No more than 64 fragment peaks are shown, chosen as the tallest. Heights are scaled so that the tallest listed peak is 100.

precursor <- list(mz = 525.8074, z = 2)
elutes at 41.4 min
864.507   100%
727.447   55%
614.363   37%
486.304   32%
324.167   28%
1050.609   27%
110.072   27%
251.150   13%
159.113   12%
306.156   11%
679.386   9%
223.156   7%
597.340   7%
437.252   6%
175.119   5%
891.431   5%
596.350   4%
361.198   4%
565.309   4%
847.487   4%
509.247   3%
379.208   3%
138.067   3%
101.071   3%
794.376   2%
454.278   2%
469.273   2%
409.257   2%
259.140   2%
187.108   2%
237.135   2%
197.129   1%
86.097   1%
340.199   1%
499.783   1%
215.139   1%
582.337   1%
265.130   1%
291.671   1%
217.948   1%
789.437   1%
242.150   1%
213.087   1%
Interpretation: SVHLQPITR
Estimated probability: 0.99
Elemental formula: C46H79N15O13
Backbone bonds with an ion: 5 of 8
From protein: U5 small nuclear ribonucleoprotein 200 kDa helicase (SNRNP200, O75643)
Location: 1187-1195
Species: Homo sapiens
Interpreted peaks: 86.097 is immonium L/I, 101.071 is immonium Q, 110.072 is immonium H, 159.113 is a2, 175.119 is y1, 187.108 is b2, 197.129 is internal IT-H2O, 215.139 is internal IT, 223.156 is internal HL-CO, 237.135 is internal VH, 242.150 is internal LQ, 251.150 is internal HL, 259.140 is y2-NH3, 306.156 is b3-H2O, 324.167 is b3, 379.208 is internal HLQ, 409.257 is a4, 437.252 is b4, 469.273 is y4-NH3, 486.304 is y4, 565.309 is b5, 596.350 is y5-H2O, 597.340 is y5-NH3, 614.363 is y5, 727.447 is y6, 847.487 is y7-NH3, 864.507 is y7, 1050.609 is parent

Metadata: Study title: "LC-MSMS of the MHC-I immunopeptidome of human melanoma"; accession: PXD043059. Material from Homo sapiens was analysed. Sample details: extract: MHC class I immunoprecipitated peptides. Protease treatment was omitted before the peptides were measured. Source instrument: orbitrap.